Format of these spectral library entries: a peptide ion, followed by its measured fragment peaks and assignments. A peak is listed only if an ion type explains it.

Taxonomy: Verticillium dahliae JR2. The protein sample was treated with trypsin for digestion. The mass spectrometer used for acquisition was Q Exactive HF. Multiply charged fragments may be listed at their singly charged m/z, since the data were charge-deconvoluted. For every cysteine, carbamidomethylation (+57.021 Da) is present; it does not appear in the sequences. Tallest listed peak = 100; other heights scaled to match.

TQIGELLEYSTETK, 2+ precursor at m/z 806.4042
Peak: 129.102 / 21 (y1-18)
Peak: 130.087 / 3 (y1-17)
Peak: 136.076 / 14 (immonium Y)
Peak: 143.118 / 7 (internal IG-28)
Peak: 147.113 / 5 (y1)
Peak: 171.114 / 5 (internal IG)
Peak: 187.071 / 6 (internal GE)
Peak: 202.119 / 5 (a2)
Peak: 212.103 / 8 (b2-18)
Peak: 213.087 / 5 (b2-17)
Peak: 214.155 / 3 (internal QI-28)
Peak: 215.139 / 3 (internal EL-28)
Peak: 230.114 / 100 (b2)
Peak: 242.150 / 4 (internal QI)
Peak: 243.135 / 4 (internal EL)
Peak: 248.161 / 9 (y2)
Peak: 300.155 / 14 (internal IGE)
Peak: 343.199 / 9 (b3)
Peak: 359.193 / 3 (y3-18)
Peak: 383.192 / 7 (b4-17)
Peak: 406.195 / 4 (internal LEY)
Peak: 413.240 / 5 (internal IGEL)
Peak: 478.252 / 10 (y4)
Peak: 511.253 / 5 (b5-18)
Peak: 529.261 / 4 (b5)
Peak: 565.282 / 17 (y5)
Peak: 728.347 / 22 (y6)
Peak: 839.381 / 3 (y7-18)
Peak: 857.389 / 19 (y7)
Peak: 970.471 / 23 (y8)
Peak: 1083.557 / 14 (y9)
Peak: 1212.595 / 6 (y10)
Peak: 1269.620 / 34 (y11)
Peak: 1382.706 / 25 (y12)
ID confidence: 0.90

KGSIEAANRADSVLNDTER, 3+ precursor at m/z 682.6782
Peak: 158.092 / 3 (y1-17)
Peak: 159.076 / 3 (internal AD-28)
Peak: 168.114 / 8 (b2-18)
Peak: 169.098 / 14 (b2-17)
Peak: 173.128 / 4 (internal SI-28)
Peak: 175.119 / 39 (y1)
Peak: 186.124 / 15 (b2)
Peak: 187.071 / 3 (internal AD)
Peak: 201.123 / 3 (internal SI)
Peak: 256.130 / 7 (b3-17)
Peak: 273.157 / 2 (b3)
Peak: 304.163 / 7 (y2)
Peak: 358.244 / 12 (a4)
Peak: 386.240 / 8 (b4)
Peak: 388.183 / 3 (y3-17)
Peak: 405.208 / 69 (y3)
Peak: 634.280 / 14 (y5)
Peak: 650.330 / 2 (b13(2+))
Peak: 730.852 / 3 (y13(2+))
Peak: 747.366 / 24 (y6)
Peak: 821.420 / 3 (b16(2+))
Peak: 822.392 / 3 (y15-17(2+))
Peak: 846.428 / 3 (y7)
Peak: 887.434 / 9 (y16(2+))
Peak: 933.460 / 41 (y8)
Peak: 950.466 / 3 (y18-18(2+))
Peak: 1048.490 / 3 (y9)
Peak: 1113.565 / 15 (b11)
Peak: 1119.525 / 9 (y10)
Peak: 1513.707 / 3 (y14-18)
Peak: 1531.748 / 30 (y14)
Peak: 1660.799 / 44 (y15)
Peak: 1860.899 / 30 (y17)
Peak: 1917.918 / 100 (y18)
Peak: 2046.022 / 70 (prec)
ID confidence: 0.99

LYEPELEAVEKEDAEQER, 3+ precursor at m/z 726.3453
Peak: 175.121 / 24 (y1)
Peak: 249.160 / 100 (a2)
Peak: 277.154 / 46 (b2)
Peak: 340.188 / 12 (internal PEL)
Peak: 432.219 / 5 (y3)
Peak: 540.265 / 6 (internal PELEA)
Peak: 632.296 / 14 (b5)
Peak: 747.328 / 5 (y6)
Peak: 876.368 / 17 (y7)
Peak: 1004.462 / 13 (y8)
Peak: 1133.500 / 21 (y9)
Peak: 1232.574 / 12 (y10)
Peak: 1303.607 / 14 (y11)
Peak: 1771.825 / 32 (y15)
ID confidence: 0.99

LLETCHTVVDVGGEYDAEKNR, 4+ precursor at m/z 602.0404
Peak: 173.128 / 4 (internal TV-28)
Peak: 175.119 / 11 (y1)
Peak: 187.071 / 4 (internal GE)
Peak: 187.108 / 18 (internal VD-28)
Peak: 199.181 / 100 (a2)
Peak: 201.123 / 4 (internal TV)
Peak: 215.102 / 10 (internal VD)
Peak: 215.139 / 10 (internal LE-28)
Peak: 227.176 / 28 (b2)
Peak: 243.134 / 4 (internal LE)
Peak: 244.092 / 14 (internal GGE)
Peak: 272.131 / 2 (y2-17)
Peak: 279.096 / 4 (internal YD)
Peak: 289.163 / 16 (y2)
Peak: 298.095 / 4 (internal CH)
Peak: 314.170 / 3 (internal VVD)
Peak: 417.260 / 22 (y3)
Peak: 528.187 / 3 (internal ETCH)
Peak: 541.247 / 5 (y9(2+))
Peak: 546.298 / 22 (y4)
Peak: 617.337 / 52 (y5)
Peak: 619.297 / 5 (y11(2+))
Peak: 732.364 / 57 (y6)
Peak: 877.416 / 2 (y7-18)
Peak: 895.427 / 60 (y7)
Peak: 1024.463 / 11 (y8)
Peak: 1081.481 / 17 (y9)
Peak: 1120.489 / 3 (y10-18)
Peak: 1138.510 / 61 (y10)
Peak: 1237.597 / 3 (y11)
ID confidence: 0.99

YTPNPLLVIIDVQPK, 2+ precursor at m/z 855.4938
Peak: 129.102 / 7 (y1-18)
Peak: 136.076 / 12 (immonium Y)
Peak: 147.113 / 4 (y1)
Peak: 181.096 / 4 (internal TP-18)
Peak: 183.150 / 17 (internal PL-28)
Peak: 184.108 / 21 (internal PN-28)
Peak: 199.107 / 3 (internal TP)
Peak: 211.144 / 24 (internal PL)
Peak: 212.103 / 100 (internal PN)
Peak: 213.159 / 4 (internal LV)
Peak: 226.155 / 5 (y2-18)
Peak: 237.123 / 19 (a2)
Peak: 244.166 / 40 (y2)
Peak: 265.119 / 6 (b2)
Peak: 309.156 / 12 (internal PNP)
Peak: 324.228 / 25 (internal PLL)
Peak: 325.185 / 6 (internal NPL)
Peak: 342.201 / 5 (internal IID)
Peak: 354.214 / 8 (y3-18)
Peak: 355.198 / 10 (y3-17)
Peak: 372.225 / 8 (y3)
Peak: 422.240 / 18 (internal PNPL)
Peak: 423.297 / 18 (internal PLLV)
Peak: 441.271 / 7 (internal VIID)
Peak: 456.246 / 4 (internal IDVQ)
Peak: 471.293 / 22 (y4)
Peak: 535.323 / 15 (internal PNPLL)
Peak: 586.321 / 15 (y5)
Peak: 617.895 / 3 (y11(2+))
Peak: 634.394 / 12 (internal PNPLLV)
Peak: 649.464 / 3 (internal PLLVII)
Peak: 699.405 / 27 (y6)
Peak: 812.490 / 44 (y7)
Peak: 911.558 / 55 (y8)
Peak: 1024.640 / 37 (y9)
Peak: 1137.717 / 6 (y10)
Peak: 1234.776 / 49 (y11)
Peak: 1348.825 / 4 (y12)
ID confidence: 0.99